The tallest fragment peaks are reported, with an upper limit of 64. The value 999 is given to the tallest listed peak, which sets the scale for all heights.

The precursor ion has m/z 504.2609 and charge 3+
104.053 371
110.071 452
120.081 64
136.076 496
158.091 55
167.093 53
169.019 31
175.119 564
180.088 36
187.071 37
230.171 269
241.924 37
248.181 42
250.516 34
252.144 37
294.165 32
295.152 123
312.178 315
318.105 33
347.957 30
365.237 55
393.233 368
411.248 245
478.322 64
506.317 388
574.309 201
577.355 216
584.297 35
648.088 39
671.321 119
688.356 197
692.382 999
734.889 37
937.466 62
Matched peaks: y1 +R (175.12), y2 +H (312.18), y3 +V (411.25), y4 +Y (574.31), y5 +N (688.36), b1 +(tmt)-Y (393.23), b2 +L (506.32), b3 +A (577.36), b4 +D (692.38), b6 +MN (937.47), y1-NH3 (158.09), y2-H2O (294.17), y2-NH3 (295.15), y5-NH3 (671.32), a1 (365.24), a2 (478.32), int AD (187.07), imm M (104.05), imm H (110.07), imm Y (136.08), whole tag (230.17)
Candidate: (tmt)-YLADMNYVHR
Conf.: 99%
Close rivals: none
Modified residues: a TMT 6/10/11-plex tag on the N-terminus | Calculated monoisotopic mass: 1509.7601 Da | Precursor mass error: +0.5 ppm | Cleavages seen: 9 of 9 | Protein: Ephrin type-B receptor 2 (EPHB2, P29323) | Species: Homo sapiens | Neutral mass: 1509.761 Da

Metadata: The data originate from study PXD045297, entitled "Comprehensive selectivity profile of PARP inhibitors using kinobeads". The material is from Homo sapiens. The sample: material: lysate mix of HEK293, K-562, HepG2 cells and placenta; method: kinobeads pull-down, TMT labelled. Proteolytic enzyme: trypsin.